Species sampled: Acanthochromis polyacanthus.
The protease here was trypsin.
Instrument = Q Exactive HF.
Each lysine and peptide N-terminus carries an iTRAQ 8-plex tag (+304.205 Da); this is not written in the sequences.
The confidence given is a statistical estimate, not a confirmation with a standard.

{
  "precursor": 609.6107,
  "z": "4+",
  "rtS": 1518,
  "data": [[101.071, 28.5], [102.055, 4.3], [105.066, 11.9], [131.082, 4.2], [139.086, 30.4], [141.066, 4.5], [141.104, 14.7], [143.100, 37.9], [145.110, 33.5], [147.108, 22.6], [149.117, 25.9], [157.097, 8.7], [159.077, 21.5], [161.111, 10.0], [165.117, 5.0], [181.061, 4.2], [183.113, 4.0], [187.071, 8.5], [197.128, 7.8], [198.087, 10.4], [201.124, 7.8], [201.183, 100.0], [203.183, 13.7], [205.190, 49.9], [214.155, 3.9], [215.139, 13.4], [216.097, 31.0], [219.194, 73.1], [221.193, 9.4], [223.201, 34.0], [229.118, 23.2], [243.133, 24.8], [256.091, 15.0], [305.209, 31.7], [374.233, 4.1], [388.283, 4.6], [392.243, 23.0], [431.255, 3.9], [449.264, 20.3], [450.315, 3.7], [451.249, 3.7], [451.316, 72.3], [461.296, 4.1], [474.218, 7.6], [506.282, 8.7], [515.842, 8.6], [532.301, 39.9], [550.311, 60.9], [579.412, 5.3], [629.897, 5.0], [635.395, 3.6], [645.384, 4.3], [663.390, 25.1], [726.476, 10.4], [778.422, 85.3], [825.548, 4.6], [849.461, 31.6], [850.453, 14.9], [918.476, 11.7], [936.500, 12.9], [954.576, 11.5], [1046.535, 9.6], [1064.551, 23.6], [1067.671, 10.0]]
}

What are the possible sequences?
SGTLDASQLEVFKK
Estimated confidence: 99%
Other candidates: nothing close

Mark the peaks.
101.071 [immonium Q], 102.055 [immonium E], 305.209 [tag ion], 392.243 [b1], 431.255 [b2-H2O], 449.264 [b2], 451.316 [y1], 515.842 [y3++], 532.301 [b3-H2O], 550.311 [b3], 629.897 [y5++], 645.384 [b4-H2O], 663.390 [b4], 778.422 [b5], 849.461 [b6], 918.476 [b7-H2O], 936.500 [b7], 1046.535 [b8-H2O], 1064.551 [b8]

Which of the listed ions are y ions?
y1, y3 and y5.

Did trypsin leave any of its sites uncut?
Total missed: 1 (after K13).